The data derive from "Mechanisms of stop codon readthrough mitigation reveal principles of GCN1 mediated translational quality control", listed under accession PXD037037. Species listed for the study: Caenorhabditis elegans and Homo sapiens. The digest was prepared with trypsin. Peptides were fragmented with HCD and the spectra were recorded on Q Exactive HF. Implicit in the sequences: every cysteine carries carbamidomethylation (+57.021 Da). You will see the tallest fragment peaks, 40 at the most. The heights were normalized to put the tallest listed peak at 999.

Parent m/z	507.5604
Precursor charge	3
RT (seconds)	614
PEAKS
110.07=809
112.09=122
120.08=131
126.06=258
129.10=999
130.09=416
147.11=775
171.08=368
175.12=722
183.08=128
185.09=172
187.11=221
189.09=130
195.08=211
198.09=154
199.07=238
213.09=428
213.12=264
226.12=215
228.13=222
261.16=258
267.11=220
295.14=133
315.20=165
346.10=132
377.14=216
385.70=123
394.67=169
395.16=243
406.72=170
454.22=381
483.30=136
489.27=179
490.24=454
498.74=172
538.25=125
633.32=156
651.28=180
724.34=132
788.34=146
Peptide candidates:
- QSETSTVHNM[Oxidation]ENK	very likely
Modified residues: oxidation on M10
Backbone bonds with an ion: 5 of 12
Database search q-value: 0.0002
From protein: HMG box domain-containing protein (penr-1, O16487)
Neutral mass: 1519.659 Da
Order taken from the database: Q1-T4, S5-V7, N9-E11
Peak assignments: 110.07 = immonium H | 129.10 = y1-H2O | 130.09 = y1-NH3 | 147.11 = y1 | 198.09 = b2-H2O | 199.07 = b2-NH3 | 261.16 = y2 | 394.67 = y6 2+ | 538.25 = y9 2+ | 651.28 = y5 | 724.34 = y6-CH4SO | 788.34 = y6